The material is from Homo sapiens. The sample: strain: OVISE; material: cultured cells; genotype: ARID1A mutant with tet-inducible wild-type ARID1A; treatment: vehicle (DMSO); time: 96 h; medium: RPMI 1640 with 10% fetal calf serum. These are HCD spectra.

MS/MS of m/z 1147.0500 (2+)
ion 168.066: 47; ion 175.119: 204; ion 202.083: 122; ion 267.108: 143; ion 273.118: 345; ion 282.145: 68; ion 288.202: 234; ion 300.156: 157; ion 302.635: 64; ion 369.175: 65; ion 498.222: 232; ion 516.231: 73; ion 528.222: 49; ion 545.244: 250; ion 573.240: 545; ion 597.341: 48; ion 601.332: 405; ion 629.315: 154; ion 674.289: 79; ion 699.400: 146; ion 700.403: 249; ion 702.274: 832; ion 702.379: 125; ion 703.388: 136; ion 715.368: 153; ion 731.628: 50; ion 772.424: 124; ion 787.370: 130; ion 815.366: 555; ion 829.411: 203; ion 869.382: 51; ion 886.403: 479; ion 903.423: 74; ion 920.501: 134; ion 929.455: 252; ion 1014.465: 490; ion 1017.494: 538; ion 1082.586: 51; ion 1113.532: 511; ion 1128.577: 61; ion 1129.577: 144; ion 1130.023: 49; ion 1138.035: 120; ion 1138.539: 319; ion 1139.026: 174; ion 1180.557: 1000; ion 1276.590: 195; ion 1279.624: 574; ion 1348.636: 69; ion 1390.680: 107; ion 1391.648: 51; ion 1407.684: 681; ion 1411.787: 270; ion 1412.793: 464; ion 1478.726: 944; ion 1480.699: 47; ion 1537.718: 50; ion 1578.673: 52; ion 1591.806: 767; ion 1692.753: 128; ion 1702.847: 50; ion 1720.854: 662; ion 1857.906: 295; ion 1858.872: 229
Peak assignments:
1180.557: y10
1478.726: y13
702.274: b6
1591.806: y14
1407.684: y12
1720.854: y15
1279.624: y11
815.366: b7
573.240: b5
1017.494: y9
1113.532: b10
1014.465: b9
886.403: b8
601.332: y5
273.118: b3
1138.539: precursor-NH3++
1857.906: y16
929.455: y16++
545.244: a5
288.202: y2
175.119: y1
829.411: y7
1276.590: b11
715.368: y6
267.108: internal-HE
787.370: a7
1692.753: b15
202.083: b2
1138.035: precursor-H2O++
674.289: a6
869.382: b8-NH3
1702.847: y15-H2O
Ranked matches:
1. SNAYHELAQVYSTNNPSELR (confident, 99%)
Modified residues: none | Elemental formula: C98H149N29O35 | Monoisotopic mass: 2292.0771 Da | Error: +3.6 ppm | Explained intensity: 76% | Bonds covered: 15 of 19 | Protein match: COP9 signalosome complex subunit 3 (COPS3, Q9UNS2) | Organism: Homo sapiens | Order taken from the database: S1-N2, S12-T13, P16-E18